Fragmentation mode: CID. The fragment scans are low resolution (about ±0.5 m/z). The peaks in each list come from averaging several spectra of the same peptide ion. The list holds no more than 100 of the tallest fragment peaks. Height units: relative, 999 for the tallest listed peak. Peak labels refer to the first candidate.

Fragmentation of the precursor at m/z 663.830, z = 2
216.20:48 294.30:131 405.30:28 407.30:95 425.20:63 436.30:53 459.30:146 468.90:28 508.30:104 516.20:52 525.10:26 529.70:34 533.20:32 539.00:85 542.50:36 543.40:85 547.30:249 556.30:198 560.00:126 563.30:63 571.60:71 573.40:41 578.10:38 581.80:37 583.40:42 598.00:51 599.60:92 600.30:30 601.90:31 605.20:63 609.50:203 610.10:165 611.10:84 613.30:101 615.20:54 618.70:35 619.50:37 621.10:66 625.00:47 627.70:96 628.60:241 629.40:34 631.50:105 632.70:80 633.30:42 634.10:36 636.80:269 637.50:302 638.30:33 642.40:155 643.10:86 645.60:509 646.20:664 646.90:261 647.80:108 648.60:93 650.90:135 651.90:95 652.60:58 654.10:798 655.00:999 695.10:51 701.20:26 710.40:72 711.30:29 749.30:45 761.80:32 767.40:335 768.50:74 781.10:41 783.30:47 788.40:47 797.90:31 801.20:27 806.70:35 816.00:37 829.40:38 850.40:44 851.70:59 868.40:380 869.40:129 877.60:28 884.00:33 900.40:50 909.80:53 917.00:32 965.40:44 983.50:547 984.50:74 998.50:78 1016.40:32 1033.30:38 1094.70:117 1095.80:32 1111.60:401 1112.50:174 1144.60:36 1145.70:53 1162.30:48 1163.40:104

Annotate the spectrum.
- 294.30: y2+ +FK
- 407.30: y3+ +L
- 508.30: y4+ +T
- 609.50: y5+ +T
- 710.40: y6+ +T
- 767.40: y7+ +G
- 868.40: y8+ +T
- 983.50: y9+ +D
- 1111.60: y10+ +Q
- 556.30: y10++
- 613.30: y11++ +N
- 216.20: b2+ +TN
- 459.30: b4+ +QD
- 560.00: b5+ +T
- 850.40: y8-H2O+
- 543.40: b5-NH3+
- 600.30: b6-NH3+
- 701.20: b7-NH3+
- 1016.40: b10-NH3+
- 1163.40: b11-NH3+
- 655.00: precursor-H2O++
- 711.30: y6+ isotope
- 768.50: y7+ isotope
- 869.40: y8+ isotope
- 984.50: y9+ isotope
- 1112.50: y10+ isotope

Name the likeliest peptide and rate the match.
  TNQDTGTTTLFK (prob. 99%)

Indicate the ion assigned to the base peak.
That peak, m/z 655.00, is precursor-H2O++: the whole peptide after loss of water.